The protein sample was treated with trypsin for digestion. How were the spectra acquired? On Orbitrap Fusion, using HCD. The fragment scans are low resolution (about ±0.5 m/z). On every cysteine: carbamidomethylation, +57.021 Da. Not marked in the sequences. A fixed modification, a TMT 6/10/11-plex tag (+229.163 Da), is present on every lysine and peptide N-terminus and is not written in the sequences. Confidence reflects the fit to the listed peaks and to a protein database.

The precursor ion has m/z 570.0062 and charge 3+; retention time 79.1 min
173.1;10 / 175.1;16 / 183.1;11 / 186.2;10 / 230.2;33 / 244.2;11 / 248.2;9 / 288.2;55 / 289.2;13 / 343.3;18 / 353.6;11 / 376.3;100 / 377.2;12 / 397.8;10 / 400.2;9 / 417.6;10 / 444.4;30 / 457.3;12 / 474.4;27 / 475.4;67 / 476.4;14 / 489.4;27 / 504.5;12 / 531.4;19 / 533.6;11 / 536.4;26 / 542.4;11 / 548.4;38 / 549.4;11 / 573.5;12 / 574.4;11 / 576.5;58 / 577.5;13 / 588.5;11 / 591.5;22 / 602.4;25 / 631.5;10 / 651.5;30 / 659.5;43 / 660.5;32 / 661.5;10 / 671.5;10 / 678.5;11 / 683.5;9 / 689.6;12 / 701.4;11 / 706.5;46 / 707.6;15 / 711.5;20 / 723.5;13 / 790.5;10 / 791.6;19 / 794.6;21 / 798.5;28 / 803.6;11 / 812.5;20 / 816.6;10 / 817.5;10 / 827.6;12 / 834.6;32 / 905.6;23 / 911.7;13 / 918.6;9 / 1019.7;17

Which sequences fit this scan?
ITFDQANLTVK
Probability: 0.99
Other candidates: none

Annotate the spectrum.
b1+ at 343.3 | y1+ at 376.3 | y1+ isotope at 377.2 | b2+ at 444.4 | y2+ at 475.4 | y2+ isotope at 476.4 | b3-H2O+ at 573.5 | y3+ at 576.5 | y3+ isotope at 577.5 | b3+ at 591.5 | a4+ at 678.5 | y10++ at 683.5 | y4+ at 689.6 | b4+ at 706.5 | b4+ isotope at 707.6 | y5+ at 803.6 | b5+ at 834.6 | b6+ at 905.6 | b7+ at 1019.7

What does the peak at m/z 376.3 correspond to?
m/z 376.3 is y1+: the last residue (K), charge 1+.

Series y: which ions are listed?
y1, y2, y3, y4, y5 and y10.

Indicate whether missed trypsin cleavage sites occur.
The peptide contains none.